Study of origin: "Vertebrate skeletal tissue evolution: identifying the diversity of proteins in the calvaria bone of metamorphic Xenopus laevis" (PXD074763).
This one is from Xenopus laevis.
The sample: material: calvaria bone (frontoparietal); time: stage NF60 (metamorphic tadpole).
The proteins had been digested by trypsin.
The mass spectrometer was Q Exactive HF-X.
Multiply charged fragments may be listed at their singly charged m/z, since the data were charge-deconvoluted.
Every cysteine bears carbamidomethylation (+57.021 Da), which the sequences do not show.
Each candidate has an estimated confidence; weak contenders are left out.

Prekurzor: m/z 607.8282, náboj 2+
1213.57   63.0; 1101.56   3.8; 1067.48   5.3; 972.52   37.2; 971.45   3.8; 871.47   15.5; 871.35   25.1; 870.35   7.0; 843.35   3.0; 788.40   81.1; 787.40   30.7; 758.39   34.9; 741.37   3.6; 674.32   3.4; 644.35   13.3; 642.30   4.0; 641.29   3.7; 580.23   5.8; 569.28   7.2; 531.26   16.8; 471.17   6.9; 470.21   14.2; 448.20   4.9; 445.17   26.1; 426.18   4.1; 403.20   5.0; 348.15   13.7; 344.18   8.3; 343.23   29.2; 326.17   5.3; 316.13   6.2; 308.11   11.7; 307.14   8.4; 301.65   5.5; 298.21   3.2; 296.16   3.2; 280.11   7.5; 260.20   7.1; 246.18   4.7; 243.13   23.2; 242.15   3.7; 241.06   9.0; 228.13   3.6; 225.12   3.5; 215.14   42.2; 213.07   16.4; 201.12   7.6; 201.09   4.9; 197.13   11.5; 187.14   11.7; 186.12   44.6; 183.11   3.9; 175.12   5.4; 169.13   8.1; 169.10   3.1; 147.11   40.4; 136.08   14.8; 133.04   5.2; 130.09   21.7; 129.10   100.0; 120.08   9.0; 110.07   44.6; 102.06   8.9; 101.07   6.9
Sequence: LETLNLQNNR
Estimated probability: 99%
Not ruled out: none close
Mods: none; Calculated mass: 1213.6415 Da; Matched intensity: 23%; Cleavages seen: 8 of 9; Order not fixed by the main ion series: none
Peak annotations: 101.07 imm. Q; 102.06 imm. E; 175.12 y1; 215.14 a2; 225.12 b2-H2O; 243.13 b2; 326.17 b3-H2O; 344.18 b3; 403.20 y3; 531.26 y4; 644.35 y5; 741.37 y6-NH3; 758.39 y6; 871.47 y7; 972.52 y8; 1101.56 y9